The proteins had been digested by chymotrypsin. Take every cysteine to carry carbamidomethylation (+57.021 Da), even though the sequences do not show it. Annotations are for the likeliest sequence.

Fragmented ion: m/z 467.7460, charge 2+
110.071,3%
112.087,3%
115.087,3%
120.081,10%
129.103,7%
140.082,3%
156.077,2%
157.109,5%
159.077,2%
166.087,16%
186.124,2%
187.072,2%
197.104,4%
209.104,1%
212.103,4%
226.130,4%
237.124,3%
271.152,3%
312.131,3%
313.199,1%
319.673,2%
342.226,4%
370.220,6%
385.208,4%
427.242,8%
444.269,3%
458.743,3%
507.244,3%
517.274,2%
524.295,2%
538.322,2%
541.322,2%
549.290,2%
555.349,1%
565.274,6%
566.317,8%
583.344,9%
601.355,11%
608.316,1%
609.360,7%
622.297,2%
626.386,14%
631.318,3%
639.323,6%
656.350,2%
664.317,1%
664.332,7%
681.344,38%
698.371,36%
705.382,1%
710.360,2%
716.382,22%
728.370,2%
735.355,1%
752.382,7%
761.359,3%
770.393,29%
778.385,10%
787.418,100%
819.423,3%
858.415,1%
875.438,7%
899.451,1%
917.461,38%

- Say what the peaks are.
  y1	166.087
y2	237.124
y5	565.274
y7	778.385
b2	271.152
b3	370.220
b4	427.242
b5	583.344
b6	698.371
b7^2+	385.208
y7-NH3	761.359
b5-NH3	566.317
b6-NH3	681.344
b7-NH3	752.382
a3	342.226
a5	555.349
parent-H2O^2+	458.743
int VGR	313.199
immonium R-NH3	112.087
immonium F	120.081

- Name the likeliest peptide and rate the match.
  RNVGRDAF
Estimated confidence: 0.99

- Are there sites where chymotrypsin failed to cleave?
  No missed sites.

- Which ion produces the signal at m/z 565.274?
  That's y5 at m/z 565.274, in other words the last 5 residues (GRDAF), charge 1+.